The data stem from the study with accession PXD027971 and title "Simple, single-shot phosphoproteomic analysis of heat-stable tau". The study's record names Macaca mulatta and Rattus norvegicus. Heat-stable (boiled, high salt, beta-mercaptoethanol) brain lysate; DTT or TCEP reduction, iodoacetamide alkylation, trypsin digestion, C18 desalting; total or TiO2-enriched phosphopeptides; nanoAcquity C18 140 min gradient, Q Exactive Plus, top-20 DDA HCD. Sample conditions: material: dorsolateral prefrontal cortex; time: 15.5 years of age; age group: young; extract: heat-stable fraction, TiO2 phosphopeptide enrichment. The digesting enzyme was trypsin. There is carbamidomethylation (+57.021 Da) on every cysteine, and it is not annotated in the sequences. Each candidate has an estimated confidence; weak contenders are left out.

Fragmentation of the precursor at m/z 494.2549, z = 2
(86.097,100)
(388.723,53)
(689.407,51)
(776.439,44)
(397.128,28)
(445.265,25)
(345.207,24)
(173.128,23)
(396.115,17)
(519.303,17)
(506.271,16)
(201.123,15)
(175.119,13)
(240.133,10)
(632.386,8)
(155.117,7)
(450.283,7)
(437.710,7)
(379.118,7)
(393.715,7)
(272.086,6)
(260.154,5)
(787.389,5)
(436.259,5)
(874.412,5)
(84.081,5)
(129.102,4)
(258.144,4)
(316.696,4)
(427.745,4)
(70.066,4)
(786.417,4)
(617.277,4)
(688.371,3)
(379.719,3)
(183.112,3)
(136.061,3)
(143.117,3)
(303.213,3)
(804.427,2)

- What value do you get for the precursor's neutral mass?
  By the relation M = (m/z − 1.00728) × 2, M is 986.495 Da.

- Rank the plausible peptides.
  LSGLS[Phospho]FKR
ID confidence: 99%

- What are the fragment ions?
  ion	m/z
imm(K-NH3)	84.081
imm(L/I)	86.097
a2	173.128
y1	175.119
b2-H2O	183.112
b2	201.123
b3-H2O	240.133
b3	258.144
y4-H3PO4 2+	260.154
y2	303.213
y5-H3PO4 2+	316.696
y6-H3PO4 2+	345.207
y7-H3PO4 2+	388.723
y7 2+	437.710
precursor-H3PO4 2+	445.265
y3	450.283
y4-H3PO4	519.303
y4	617.277
y5-H3PO4	632.386
y6-H3PO4	689.407
y7-H3PO4	776.439
y6	787.389
y7	874.412

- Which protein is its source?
  MARCKS-related protein (Marcksl1, Q9EPH2, Rattus norvegicus), residues 100 to 107 (other genes whose proteins hold it: 2).